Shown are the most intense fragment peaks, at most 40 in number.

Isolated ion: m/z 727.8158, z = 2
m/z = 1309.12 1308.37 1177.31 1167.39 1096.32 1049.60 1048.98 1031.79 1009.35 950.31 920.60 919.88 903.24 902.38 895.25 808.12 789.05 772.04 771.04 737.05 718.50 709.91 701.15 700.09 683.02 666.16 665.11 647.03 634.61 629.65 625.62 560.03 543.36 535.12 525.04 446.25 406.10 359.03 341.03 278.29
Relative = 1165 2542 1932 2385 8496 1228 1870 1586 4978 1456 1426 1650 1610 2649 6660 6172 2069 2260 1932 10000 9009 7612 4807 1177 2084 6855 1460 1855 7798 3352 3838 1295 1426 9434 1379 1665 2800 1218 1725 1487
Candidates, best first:
* GETASNSAAMEQMK	very strong, 99%
Formula: C56H95N17O24S2 | Error: -0.5 ppm | Intensity explained: 68% | Cleavages seen: 12 of 13 | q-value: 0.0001 | Measured neutral mass: 1453.617 Da | Residues whose order the peaks leave open: G1-E2
Fragment annotation: 406.10 (y3) | 535.12 (y4) | 666.16 (y5) | 737.05 (y6) | 808.12 (y7) | 895.25 (y8) | 1009.35 (y9) | 1096.32 (y10) | 1167.39 (y11) | 634.61 (y12++) | 359.03 (b4) | 560.03 (b6) | 647.03 (b7) | 789.05 (b9) | 1177.31 (b12) | 1308.37 (b13) | 341.03 (b4-H2O) | 700.09 (b8-H2O) | 701.15 (b8-NH3) | 718.50 (p-H2O++)

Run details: Proteolysis: trypsin. Note that the data were acquired on Orbitrap Fusion Lumos with CID fragmentation. Fragment masses are of low resolution, good to about 0.5 m/z.